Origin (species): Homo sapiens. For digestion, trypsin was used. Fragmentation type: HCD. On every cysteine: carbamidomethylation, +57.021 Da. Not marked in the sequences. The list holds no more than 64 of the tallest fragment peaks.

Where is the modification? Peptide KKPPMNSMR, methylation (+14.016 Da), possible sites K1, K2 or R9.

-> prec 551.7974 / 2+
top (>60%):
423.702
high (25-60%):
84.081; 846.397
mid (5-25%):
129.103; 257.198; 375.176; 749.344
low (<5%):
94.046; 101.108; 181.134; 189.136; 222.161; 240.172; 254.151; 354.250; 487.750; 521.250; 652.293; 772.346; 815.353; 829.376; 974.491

Judged by y7^2+ at 423.702, y6 at 749.344 and y7 at 846.397, the fit is to R9 and not to K2. The site that agrees with y7^2+ at 423.702, y6 at 749.344 and y7 at 846.397 is R9 and not K1. The site of modification is R9; the peptide is KKPPMNSMR(me).

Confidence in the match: 0.99
Peak labels:
ion	m/z
y7^2+	423.702
y7	846.397
imm. K-17	84.081
y6	749.344
y6^2+	375.176
b2	257.198
y8^2+	487.750
a1	101.108
y5	652.293
b2-17	240.172
y4	521.250
y1	189.136
y7-17	829.376
b3	354.250
y8	974.491